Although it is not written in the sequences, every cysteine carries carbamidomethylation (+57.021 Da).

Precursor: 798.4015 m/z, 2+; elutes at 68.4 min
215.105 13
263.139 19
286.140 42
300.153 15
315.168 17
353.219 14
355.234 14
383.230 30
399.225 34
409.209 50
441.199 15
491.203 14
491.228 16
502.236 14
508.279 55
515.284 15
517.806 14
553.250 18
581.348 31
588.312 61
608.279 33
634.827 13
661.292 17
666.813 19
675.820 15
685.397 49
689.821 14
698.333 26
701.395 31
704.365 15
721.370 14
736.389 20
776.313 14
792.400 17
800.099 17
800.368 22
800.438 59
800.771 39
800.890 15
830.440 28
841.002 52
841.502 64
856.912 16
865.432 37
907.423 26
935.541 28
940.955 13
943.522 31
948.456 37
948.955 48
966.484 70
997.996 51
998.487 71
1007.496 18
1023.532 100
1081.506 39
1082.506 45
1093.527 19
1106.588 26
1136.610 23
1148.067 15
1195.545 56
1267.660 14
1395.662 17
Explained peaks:
  315.168 int SLN
  383.230 b4-H2O
  409.209 y3
  508.279 y4
  515.284 b5
  689.821 y12-NH3 2+
  698.333 y12 2+
  736.389 y6
  865.432 y7
  948.456 y8-H2O
  966.484 y8
  1081.506 y9
  1082.506 y9 isotope
  1195.545 y10
  1395.662 y12
Best candidate: SISLNDTEDIVFDK (confidence 99%)
Formula: C69H110N16O27
Calculated monoisotopic mass: 1594.7726 Da
Share of listed intensity explained: 28%
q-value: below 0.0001
Precursor neutral mass: 1594.788 Da
Residues whose order the peaks leave open: S1-I2, S3-L4, D9-I10, F12-K14

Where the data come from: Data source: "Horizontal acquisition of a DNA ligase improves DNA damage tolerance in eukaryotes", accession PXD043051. Species of origin: Adineta vaga. Recorded for this sample: material: whole animal soluble protein extract. The protein sample was treated with trypsin for digestion. Which instrument? timsTOF Pro.